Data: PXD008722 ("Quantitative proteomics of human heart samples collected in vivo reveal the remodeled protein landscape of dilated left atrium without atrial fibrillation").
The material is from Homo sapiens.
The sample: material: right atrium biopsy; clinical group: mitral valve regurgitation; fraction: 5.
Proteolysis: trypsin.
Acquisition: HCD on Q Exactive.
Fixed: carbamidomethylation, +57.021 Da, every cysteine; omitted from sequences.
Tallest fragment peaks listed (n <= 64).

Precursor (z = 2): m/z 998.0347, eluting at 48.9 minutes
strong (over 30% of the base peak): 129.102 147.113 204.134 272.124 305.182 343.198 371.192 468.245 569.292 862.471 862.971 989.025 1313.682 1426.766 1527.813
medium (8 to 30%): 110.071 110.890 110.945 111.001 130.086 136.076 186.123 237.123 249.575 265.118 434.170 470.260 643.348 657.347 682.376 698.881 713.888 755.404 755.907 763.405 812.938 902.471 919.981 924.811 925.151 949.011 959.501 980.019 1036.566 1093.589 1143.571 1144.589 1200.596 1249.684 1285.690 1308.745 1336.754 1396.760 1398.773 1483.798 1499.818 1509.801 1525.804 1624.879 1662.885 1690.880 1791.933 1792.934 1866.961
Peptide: VGDVVEFRGPSGLLTYTGK - near certain
Matched intensity: 86% | Cleavages seen: 16 of 18 | Protein: NADH-cytochrome b5 reductase 1 (CYB5R1, Q9UHQ9) | Position in protein: 140-158 | Measured neutral mass: 1994.055 Da
Ions assigned:
* 147.113 = y(1)
* 204.134 = y(2)
* 305.182 = y(3)
* 468.245 = y(4)
* 569.292 = y(5)
* 682.376 = y(6)
* 1036.566 = y(10)
* 1093.589 = y(11)
* 1249.684 = y(12)
* 1396.760 = y(13)
* 698.881 = y(13) 2+
* 1525.804 = y(14)
* 763.405 = y(14) 2+
* 1624.879 = y(15)
* 812.938 = y(15) 2+
* 862.471 = y(16) 2+
* 919.981 = y(17) 2+
* 272.124 = b(3)
* 371.192 = b(4)
* 470.260 = b(5)
* 902.471 = b(8)
* 959.501 = b(9)
* 1143.571 = b(11)
* 1200.596 = b(12)
* 1313.682 = b(13)
* 657.347 = b(13) 2+
* 1426.766 = b(14)
* 713.888 = b(14) 2+
* 1527.813 = b(15)
* 1690.880 = b(16)
* 1791.933 = b(17)
* 130.086 = y(1)-NH3
* 186.123 = y(2)-H2O
* 1509.801 = b(15)-H2O
* 755.404 = b(15)-H2O 2+
* 129.102 = a(2)
* 343.198 = a(4)
* 1285.690 = a(13)
* 1398.773 = a(14)
* 1499.818 = a(15)
* 1662.885 = a(16)
* 989.025 = p-H2O 2+
* 237.123 = internal TY-CO
* 265.118 = internal TY
* 136.076 = immonium Y
* 755.907 = b(15)-H2O 2+ isotope
* 862.971 = y(16) 2+ isotope
* 1792.934 = b(17) isotope